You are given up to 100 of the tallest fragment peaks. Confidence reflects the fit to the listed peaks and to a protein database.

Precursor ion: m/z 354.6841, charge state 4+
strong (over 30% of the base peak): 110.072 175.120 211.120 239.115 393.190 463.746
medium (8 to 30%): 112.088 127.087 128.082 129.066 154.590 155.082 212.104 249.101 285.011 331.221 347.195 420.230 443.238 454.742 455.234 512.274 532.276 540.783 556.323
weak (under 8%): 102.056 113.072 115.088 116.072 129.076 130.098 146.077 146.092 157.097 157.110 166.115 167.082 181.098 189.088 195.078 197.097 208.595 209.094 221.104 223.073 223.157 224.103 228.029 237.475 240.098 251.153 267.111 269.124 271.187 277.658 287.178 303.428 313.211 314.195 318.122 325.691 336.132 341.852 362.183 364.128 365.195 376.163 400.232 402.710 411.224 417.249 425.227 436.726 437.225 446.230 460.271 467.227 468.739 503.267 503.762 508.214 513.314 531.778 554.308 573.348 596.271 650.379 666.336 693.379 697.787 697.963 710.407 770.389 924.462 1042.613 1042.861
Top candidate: unassigned

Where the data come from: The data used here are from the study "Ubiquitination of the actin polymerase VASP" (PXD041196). Organism: Homo sapiens. Conditions of this sample: strain: HEK293; material: immunoprecipitated Myc-VASP gel band; genotype: overexpression of Myc-tagged human VASP; treatment: MG-132; dose: 10 µM; time: 1 h; extract: Myc immunoprecipitation. Enzyme: trypsin. Fragmentation was carried out by HCD, with Q Exactive HF as the instrument.